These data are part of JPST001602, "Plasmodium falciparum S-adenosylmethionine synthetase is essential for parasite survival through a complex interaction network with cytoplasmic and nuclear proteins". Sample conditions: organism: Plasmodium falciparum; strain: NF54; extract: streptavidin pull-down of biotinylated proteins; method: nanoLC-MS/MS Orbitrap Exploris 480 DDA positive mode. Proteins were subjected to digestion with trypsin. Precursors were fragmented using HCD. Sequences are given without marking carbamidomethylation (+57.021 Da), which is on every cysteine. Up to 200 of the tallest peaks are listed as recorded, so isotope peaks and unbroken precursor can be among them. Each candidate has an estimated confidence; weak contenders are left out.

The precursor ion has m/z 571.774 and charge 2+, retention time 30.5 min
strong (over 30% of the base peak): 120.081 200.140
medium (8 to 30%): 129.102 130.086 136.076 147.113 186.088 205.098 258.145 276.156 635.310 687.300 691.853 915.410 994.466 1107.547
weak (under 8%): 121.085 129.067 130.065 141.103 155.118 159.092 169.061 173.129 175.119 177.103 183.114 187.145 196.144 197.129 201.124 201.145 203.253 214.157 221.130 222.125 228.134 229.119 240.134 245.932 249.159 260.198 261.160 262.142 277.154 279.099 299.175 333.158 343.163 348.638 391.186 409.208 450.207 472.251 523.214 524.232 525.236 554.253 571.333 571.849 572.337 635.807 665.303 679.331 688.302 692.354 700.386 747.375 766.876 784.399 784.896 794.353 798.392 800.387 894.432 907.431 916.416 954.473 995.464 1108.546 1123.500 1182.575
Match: NIDIYDFDK (very strong)
Formula: C52H75N11O18
Theoretical neutral mass: 1141.5292 Da
Share of listed intensity explained: 52%
Precursor neutral mass: 1141.533 Da
Peaks accounted for: 120.081: Imm-F, 121.085: Imm-F M+1, 129.102: y1-H2O, 130.086: y1-NH3, 136.076: Imm-Y, 147.113: y1, 200.140: a2, 201.124: int. ID-CO, 201.145: a2 M+1, 228.134: b2, 229.119: int. ID, 249.159: int. IY-CO, 262.142: y2, 277.154: int. IY, 279.099: int. YD, 343.163: b3, 409.208: y3, 524.232: y4, 525.236: y4 M+1, 687.300: y5, 688.302: y5 M+1, 800.387: y6, 915.410: y7, 916.416: y7 M+1
Probable co-eluting peptide: FGQLSLDRPFYDEK (3+, m/z 572.29): 205.098: b2, 276.156: y2, 333.158: b3, 391.186: y3, 954.473: y7, 1182.575: y9